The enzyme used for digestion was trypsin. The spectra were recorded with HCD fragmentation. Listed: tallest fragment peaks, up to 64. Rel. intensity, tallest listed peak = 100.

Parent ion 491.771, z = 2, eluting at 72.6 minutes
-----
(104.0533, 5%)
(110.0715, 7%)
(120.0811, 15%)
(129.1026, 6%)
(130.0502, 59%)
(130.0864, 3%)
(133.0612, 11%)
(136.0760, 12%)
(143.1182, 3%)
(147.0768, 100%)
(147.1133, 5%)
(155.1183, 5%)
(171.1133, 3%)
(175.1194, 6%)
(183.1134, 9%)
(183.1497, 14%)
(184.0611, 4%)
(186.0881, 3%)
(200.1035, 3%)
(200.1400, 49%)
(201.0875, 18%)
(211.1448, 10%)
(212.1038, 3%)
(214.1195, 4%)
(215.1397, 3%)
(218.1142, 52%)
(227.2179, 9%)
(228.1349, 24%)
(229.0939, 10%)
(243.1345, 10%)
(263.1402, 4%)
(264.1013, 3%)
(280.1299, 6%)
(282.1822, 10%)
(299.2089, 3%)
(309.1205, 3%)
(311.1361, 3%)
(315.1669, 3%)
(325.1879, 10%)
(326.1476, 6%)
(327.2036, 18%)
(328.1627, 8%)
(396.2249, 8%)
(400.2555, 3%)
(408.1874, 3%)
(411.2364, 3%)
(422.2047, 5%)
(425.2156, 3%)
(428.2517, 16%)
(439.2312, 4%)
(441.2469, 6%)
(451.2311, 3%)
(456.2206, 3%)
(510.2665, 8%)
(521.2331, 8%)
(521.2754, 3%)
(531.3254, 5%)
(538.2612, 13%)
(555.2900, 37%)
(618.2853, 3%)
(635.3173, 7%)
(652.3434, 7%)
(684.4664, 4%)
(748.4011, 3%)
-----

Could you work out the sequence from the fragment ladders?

The precursor has m/z 491.771 and charge 2+, which gives a neutral mass of 981.527 Da.

y series, C-terminal residue first, counted from water plus a proton (19.018):
y1 147.0768: +128.0590 = Q
y2 218.1142: +71.0374 = A
y4 428.2517: +210.1375 = possibly L/I + P (order not shown)
From: last y ion; to: whole peptide (MH+); difference: 554.28 = residues left unassigned

With a proton (1.007) as the starting point, the b ladder from the N-terminus reads:
b2 228.1349: +227.1276 = possibly A + R, or L/I + N, or Q + V (order not shown)
b3 327.2036: +99.0687 = V
b4 441.2469: +114.0433 = N
b5 555.2900: +114.0431 = N
b6 652.3434: +97.0534 = P
The whole peptide (MH+ - H2O) lies 312.18 above the last b ion, matching residues left unassigned

Between the cleavages of b 652.3434 and y 218.1142, by the precursor mass: 113.08 = L/I

Combined: <227.1276>VNNPLAQ. These steps give only the mass of each gap. L = Leu or Ile.

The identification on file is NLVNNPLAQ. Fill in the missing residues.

NL weighs 227.127, for the gap of 227.1276.
The peptide's calculated mass is 981.524 Da.

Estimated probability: 99%
Peaks accounted for: {"y(1)-NH3+": 130.0502, "y(1)+": 147.0768, "int(PL-CO)": 183.1497, "y(2)-H2O+": 200.1035, "a(2)+": 200.1400, "y(2)-NH3+": 201.0875, "int(PL)": 211.1448, "int(NP)": 212.1038, "int(VN)": 214.1195, "y(2)+": 218.1142, "b(2)+": 228.1349, "int(NN)": 229.0939, "int(PLA)": 282.1822, "a(3)+": 299.2089, "int(NPL)": 325.1879, "int(NNP)": 326.1476, "b(3)+": 327.2036, "int(VNN)": 328.1627, "int(NPLA)": 396.2249, "int(VNNP)": 425.2156, "y(4)+": 428.2517, "int(NNPL)": 439.2312, "b(4)+": 441.2469, "b(5)-NH3+": 538.2612, "b(5)+": 555.2900, "b(6)-NH3+": 635.3173, "b(6)+": 652.3434, "b(7)-NH3+": 748.4011}